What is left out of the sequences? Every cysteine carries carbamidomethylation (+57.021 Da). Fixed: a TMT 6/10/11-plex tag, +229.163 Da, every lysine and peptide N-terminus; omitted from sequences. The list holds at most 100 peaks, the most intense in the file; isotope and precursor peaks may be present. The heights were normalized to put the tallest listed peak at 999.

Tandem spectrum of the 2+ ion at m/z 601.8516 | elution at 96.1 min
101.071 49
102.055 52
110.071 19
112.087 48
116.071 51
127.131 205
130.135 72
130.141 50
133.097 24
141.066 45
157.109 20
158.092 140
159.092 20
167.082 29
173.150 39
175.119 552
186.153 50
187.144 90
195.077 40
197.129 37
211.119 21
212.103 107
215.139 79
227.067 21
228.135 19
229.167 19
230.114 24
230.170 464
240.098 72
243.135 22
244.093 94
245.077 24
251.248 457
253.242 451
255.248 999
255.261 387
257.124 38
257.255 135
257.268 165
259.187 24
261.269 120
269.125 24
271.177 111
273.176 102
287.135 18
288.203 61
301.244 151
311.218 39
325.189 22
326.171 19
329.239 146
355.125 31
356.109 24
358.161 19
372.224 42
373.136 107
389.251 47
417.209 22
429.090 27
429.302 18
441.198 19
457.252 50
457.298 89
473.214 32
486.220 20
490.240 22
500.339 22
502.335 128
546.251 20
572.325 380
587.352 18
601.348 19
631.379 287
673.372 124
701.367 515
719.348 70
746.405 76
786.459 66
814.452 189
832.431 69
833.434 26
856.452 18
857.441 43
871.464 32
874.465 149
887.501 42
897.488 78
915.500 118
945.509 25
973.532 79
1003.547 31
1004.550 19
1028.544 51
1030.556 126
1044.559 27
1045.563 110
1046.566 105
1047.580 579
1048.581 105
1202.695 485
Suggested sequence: VQDELTLR
Confidence in the match: very strong, 99%
Calculated monoisotopic mass: 1201.6869 Da; Error: +1.4 ppm; Share of listed intensity explained: 48%; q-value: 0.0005; Protein: Apolipoprotein A-I-like (A0A3Q2G1M8); Location: 207-214; Protein's organism: Cyprinodon variegatus
Peak assignments: {"175.119": "y(1)+", "288.203": "y(2)+", "389.251": "y(3)+", "502.335": "y(4)+", "631.379": "y(5)+", "746.405": "y(6)+", "874.465": "y(7)+", "329.239": "b(1)+", "457.298": "b(2)+", "572.325": "b(3)+", "701.367": "b(4)+", "814.452": "b(5)+", "915.500": "b(6)+", "157.109": "y(1)-H2O+", "158.092": "y(1)-NH3+", "271.177": "y(2)-NH3+", "372.224": "y(3)-NH3+", "856.452": "y(7)-H2O+", "857.441": "y(7)-NH3+", "897.488": "b(6)-H2O+", "301.244": "a(1)+", "429.302": "a(2)+", "673.372": "a(4)+", "786.459": "a(5)+", "887.501": "a(6)+", "1202.695": "precursor+", "355.125": "internal QDE-H2O", "358.161": "internal DEL", "373.136": "internal QDE", "486.220": "internal QDEL", "101.071": "Imm-Q", "102.055": "Imm-E", "112.087": "Imm-R-NH3", "230.170": "intact tag", "127.131": "tag reporter", "130.135": "tag reporter", "130.141": "tag reporter"}

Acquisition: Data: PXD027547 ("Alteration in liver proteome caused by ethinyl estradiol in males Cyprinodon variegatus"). The origin of the sample is Cyprinodon variegatus. Recorded for this sample: run type: fraction series; material: liver; sex: male; TMT mix: 5 ethinyl estradiol 100 ng/L pools and 5 solvent control (DMSO) pools; time: 7 days exposure. The proteins underwent trypsin digestion. Spectra from LTQ Orbitrap Elite.